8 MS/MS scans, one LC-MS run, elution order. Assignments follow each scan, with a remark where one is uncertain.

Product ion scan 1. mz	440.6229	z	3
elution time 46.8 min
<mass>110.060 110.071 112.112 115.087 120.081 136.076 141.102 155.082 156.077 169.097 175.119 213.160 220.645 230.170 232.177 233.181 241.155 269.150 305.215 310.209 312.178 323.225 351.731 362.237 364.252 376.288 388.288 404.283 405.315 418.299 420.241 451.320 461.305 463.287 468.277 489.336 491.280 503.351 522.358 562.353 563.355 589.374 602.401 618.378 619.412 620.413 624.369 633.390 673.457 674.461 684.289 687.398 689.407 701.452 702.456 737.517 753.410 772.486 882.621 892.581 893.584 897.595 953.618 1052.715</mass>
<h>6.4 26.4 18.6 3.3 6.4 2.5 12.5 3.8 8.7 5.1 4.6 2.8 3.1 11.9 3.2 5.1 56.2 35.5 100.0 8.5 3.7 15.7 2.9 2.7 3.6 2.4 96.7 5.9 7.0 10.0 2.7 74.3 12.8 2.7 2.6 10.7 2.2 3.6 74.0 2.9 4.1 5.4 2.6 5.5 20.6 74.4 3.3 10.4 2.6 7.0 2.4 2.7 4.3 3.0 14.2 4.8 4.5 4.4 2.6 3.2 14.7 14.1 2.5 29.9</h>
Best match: [TMTpro]-VVPTPAK[TMTpro]
Estimated probability: 45%
Close rivals: none found
Identified fragments:
whole tag 305.215
y3 2+ 310.209
y4-H2O 2+ 351.731
a1 376.288
b1 404.283
y1 451.320
b2 503.351
y2 522.358
y3 619.412
a4 673.457
b4 701.452

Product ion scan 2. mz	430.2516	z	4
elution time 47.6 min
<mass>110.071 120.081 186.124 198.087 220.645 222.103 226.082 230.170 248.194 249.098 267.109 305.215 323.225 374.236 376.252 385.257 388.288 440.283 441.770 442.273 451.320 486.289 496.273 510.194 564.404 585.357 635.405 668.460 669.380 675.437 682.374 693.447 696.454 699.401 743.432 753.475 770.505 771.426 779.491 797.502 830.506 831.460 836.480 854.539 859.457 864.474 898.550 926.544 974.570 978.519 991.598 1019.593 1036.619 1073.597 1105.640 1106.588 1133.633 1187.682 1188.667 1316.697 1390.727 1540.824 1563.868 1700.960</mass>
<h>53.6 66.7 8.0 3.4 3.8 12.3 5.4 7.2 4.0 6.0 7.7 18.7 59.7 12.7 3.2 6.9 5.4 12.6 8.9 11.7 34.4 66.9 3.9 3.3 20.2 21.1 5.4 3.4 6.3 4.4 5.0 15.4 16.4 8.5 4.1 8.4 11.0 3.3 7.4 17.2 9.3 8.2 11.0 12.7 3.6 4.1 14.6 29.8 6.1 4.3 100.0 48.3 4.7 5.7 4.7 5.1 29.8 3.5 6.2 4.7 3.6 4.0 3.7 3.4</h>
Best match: unidentified

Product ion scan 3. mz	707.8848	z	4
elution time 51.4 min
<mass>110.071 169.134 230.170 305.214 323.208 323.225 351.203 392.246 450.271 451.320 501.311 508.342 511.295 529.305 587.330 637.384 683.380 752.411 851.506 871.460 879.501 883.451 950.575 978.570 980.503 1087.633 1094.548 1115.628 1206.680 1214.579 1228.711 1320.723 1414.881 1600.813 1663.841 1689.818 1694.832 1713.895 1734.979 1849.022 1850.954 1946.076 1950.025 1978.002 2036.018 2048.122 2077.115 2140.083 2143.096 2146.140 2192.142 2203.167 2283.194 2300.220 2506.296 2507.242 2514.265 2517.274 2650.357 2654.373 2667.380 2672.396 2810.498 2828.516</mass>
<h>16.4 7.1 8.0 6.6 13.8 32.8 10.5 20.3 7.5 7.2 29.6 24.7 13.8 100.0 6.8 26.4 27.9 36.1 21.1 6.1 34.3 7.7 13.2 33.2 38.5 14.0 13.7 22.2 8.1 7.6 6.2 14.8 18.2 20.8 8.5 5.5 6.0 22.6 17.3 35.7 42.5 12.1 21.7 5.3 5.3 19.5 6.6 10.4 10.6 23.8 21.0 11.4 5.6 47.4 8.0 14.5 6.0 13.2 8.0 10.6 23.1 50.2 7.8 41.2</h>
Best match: not identified

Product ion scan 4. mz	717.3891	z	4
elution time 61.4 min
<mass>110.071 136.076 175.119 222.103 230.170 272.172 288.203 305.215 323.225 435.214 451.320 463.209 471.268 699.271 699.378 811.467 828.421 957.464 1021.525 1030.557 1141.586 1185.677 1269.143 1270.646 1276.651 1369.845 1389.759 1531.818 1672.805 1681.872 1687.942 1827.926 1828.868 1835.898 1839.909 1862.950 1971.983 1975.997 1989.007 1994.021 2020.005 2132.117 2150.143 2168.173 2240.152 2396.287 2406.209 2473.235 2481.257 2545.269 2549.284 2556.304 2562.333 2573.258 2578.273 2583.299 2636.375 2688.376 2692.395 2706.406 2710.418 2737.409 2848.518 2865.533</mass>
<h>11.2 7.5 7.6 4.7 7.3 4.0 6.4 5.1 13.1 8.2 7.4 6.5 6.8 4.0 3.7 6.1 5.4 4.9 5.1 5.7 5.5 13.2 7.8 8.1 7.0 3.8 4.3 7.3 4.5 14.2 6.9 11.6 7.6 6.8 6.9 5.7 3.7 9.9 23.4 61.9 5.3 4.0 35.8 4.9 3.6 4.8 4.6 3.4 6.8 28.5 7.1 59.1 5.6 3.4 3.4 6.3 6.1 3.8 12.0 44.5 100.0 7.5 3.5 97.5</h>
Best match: no confident match

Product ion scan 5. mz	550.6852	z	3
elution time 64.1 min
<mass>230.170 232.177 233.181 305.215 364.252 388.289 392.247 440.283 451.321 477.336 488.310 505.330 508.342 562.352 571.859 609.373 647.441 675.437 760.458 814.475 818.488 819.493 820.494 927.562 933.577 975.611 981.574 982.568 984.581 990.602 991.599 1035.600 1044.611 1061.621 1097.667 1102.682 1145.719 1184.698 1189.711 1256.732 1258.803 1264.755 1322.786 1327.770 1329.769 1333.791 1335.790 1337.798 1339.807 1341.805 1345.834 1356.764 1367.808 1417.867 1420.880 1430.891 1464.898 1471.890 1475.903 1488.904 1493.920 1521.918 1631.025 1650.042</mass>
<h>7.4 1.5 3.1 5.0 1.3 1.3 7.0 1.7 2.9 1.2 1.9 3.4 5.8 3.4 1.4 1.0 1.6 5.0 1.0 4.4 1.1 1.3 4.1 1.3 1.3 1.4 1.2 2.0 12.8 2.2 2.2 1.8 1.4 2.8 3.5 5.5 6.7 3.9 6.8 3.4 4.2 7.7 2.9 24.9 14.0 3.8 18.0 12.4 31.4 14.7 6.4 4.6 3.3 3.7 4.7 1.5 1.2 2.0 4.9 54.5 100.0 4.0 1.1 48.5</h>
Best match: unidentified

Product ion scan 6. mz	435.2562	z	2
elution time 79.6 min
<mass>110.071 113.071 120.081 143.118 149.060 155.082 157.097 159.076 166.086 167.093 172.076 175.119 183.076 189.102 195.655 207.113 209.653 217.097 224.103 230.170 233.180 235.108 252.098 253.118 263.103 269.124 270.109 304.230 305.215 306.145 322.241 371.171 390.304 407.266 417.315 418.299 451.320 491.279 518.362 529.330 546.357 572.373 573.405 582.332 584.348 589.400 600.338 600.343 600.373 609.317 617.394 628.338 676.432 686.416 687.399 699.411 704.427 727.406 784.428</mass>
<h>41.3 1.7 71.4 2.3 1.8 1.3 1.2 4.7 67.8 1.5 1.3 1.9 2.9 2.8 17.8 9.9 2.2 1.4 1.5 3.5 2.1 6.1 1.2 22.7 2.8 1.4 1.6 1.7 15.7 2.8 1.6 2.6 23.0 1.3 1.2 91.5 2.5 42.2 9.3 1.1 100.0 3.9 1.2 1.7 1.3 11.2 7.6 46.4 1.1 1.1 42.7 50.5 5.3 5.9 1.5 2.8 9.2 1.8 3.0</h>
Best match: no confident match

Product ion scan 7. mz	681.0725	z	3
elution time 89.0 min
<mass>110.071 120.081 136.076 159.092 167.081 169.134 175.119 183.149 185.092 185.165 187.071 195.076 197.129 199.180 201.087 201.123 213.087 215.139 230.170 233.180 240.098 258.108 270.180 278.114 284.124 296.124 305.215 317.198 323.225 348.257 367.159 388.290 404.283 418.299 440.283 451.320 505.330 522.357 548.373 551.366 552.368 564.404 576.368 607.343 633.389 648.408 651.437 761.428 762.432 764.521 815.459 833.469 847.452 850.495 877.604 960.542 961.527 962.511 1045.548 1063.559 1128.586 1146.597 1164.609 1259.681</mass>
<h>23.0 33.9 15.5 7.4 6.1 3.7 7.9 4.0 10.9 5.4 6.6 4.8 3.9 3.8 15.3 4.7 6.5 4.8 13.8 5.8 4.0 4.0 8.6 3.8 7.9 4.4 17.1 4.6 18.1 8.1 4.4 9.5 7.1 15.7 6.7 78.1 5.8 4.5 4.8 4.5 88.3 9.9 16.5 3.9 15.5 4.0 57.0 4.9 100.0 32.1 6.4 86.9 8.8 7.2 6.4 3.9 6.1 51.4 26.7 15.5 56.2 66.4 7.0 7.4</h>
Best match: no reliable match

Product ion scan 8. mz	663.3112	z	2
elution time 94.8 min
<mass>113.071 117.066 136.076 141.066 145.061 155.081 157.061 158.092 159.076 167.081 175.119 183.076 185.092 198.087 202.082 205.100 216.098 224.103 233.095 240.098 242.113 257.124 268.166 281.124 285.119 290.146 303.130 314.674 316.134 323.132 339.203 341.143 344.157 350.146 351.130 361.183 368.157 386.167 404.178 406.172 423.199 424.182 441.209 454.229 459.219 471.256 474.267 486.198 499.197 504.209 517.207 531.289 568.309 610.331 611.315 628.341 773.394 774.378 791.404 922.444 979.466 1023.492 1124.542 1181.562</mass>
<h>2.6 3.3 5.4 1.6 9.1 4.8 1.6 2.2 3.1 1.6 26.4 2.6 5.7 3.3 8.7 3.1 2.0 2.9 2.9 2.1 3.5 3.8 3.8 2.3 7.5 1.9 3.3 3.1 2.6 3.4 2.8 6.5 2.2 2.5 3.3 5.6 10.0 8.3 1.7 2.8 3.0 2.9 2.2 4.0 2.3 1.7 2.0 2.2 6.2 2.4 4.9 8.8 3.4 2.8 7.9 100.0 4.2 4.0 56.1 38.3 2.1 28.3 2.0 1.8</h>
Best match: no reliable match

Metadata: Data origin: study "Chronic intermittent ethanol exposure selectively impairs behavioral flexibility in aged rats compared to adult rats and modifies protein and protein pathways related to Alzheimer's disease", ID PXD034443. Derived from Rattus norvegicus. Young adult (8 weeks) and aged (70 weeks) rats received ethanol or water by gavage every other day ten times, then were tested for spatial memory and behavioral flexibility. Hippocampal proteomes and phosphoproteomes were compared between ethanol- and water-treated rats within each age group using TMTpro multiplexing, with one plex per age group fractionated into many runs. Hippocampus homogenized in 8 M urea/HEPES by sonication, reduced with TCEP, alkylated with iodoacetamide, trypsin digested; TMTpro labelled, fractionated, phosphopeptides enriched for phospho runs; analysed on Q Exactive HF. Conditions of this sample: material: hippocampus; time: young adult (8 weeks old at start); tmt mix: ethanol gavage and water gavage rats; fraction: 4. Enzyme: trypsin. Spectrometer: Q Exactive HF.